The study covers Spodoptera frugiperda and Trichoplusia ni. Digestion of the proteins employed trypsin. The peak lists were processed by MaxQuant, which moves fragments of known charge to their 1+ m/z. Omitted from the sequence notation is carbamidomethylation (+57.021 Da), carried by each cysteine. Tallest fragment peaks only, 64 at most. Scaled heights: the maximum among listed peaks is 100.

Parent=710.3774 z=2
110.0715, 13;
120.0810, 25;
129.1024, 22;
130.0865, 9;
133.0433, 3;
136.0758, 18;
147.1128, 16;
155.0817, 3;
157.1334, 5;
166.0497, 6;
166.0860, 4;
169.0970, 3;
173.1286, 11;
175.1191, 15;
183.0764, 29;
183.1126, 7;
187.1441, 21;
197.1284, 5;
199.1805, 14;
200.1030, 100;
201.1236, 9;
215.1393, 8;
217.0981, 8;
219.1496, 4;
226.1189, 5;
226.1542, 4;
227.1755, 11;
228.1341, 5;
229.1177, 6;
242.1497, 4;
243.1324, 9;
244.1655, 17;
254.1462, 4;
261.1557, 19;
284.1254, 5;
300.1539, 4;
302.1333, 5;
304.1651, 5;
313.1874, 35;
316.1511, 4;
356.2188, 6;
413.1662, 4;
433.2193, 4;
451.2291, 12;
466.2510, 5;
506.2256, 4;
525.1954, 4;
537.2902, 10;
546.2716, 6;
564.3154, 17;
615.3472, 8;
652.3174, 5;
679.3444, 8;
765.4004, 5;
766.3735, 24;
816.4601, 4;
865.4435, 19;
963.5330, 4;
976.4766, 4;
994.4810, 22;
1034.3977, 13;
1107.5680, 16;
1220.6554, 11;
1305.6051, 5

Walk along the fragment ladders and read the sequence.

Converting the precursor at m/z 710.3774 (2+) to neutral mass gives 1418.740 Da.

y ladder as read from the C-terminus, with water plus a proton (19.018) as the base:
y1 147.1128: +128.0950 = K
y2 261.1557: +114.0429 = N
y3 451.2291: +190.0734 = W(+3.99)
y4 564.3154: +113.0863 = L/I
y5 679.3444: +115.0290 = D
y6 766.3735: +87.0291 = S
y7 865.4435: +99.0700 = V
y8 994.4810: +129.0375 = E
y9 1107.5680: +113.0870 = L/I
y10 1220.6554: +113.0874 = L/I
From the last y ion to the whole peptide (MH+): 199.09 = maybe A + Q; order not shown

b series, read from the N-terminus, beginning at a proton (1.007):
b2 200.1030: +199.0957 = maybe A + Q; order not shown
b3 313.1874: +113.0844 = L/I

From these steps alone: <gap 199.0957>LLEVSDLW(+3.99)NK. I and L are not distinguished.

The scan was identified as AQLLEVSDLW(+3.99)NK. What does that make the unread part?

AQ accounts for the 199.0957 gap (calc. 199.096).
Peptide mass: 1418.741 Da (calculated).

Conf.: 90%
Ions assigned: 200.10 -> b2, 313.19 -> b3, 183.08 -> b2-NH3, 766.37 -> y6, 129.10 -> y1-H2O, 994.48 -> y8, 261.16 -> y2, 865.44 -> y7, 564.32 -> y4, 1107.57 -> y9, 147.11 -> y1, 199.18 -> internal LL-CO, 451.23 -> y3, 1220.66 -> y10, 227.18 -> internal LL, 130.09 -> y1-NH3, 243.13 -> internal LE, 201.12 -> internal EV-CO, 679.34 -> y5, 215.14 -> internal LE-CO, 229.12 -> internal EV, 356.22 -> internal LLE, 304.17 -> internal LW(+3.99), 302.13 -> internal VSD, 284.13 -> internal VSD-H2O, 316.15 -> internal EVS, 976.48 -> y8-H2O, 506.23 -> internal SDLW(+3.99), 242.15 -> internal QL, 433.22 -> y7^2+